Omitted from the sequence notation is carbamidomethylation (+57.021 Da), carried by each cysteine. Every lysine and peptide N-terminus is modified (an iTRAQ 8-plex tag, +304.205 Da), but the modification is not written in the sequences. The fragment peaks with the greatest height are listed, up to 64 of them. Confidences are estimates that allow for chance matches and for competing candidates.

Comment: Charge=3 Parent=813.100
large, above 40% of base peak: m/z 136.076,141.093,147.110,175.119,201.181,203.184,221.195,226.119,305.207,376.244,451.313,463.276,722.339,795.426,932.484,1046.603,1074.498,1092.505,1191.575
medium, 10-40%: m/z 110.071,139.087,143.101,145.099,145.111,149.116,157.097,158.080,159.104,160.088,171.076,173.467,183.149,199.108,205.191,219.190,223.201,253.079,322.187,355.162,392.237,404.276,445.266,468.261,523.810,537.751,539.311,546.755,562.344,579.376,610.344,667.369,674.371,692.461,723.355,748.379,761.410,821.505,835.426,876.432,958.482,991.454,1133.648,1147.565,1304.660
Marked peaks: 451.313 (y1); 579.376 (y2); 692.461 (y3); 821.505 (y4); 1046.603 (y6); 523.810 (y6^2); 1133.648 (y7); 376.244 (b1); 463.276 (b2); 674.371 (b4); 761.410 (b5); 876.432 (b6); 991.454 (b7); 1092.505 (b8); 1191.575 (b9); 1304.660 (b10); 562.344 (y2-NH3); 445.266 (b2-H2O); 1074.498 (b8-H2O); 355.162 (int(PQE))
Best match: ASPNSDDTVLSPQELQK
Estimated confidence: 99%
Monoisotopic mass: 2436.2958 Da; Intensity explained: 37%; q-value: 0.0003; Protein match: Armadillo repeat-containing X-linked protein 3 (ARMCX3, A0A287BGW5); Position in protein: 109-125; Observed mass: 2436.278 Da; Order not shown by the fragments: P3-N4, P12-Q13

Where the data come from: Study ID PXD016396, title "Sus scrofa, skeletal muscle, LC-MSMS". Derived from Sus scrofa domesticus. Conditions of this sample: run type: fraction series; strain: Duroc x Landrace x Large White crossbred; material: longissimus dorsi skeletal muscle; multiplexed diets: control (1.31% lysine), lysine deficiency (0.83% lysine), lysine rescue, pooled reference; fraction: 8. Cleavage enzyme: trypsin. The spectra come from Orbitrap Fusion, and fragmentation was by HCD.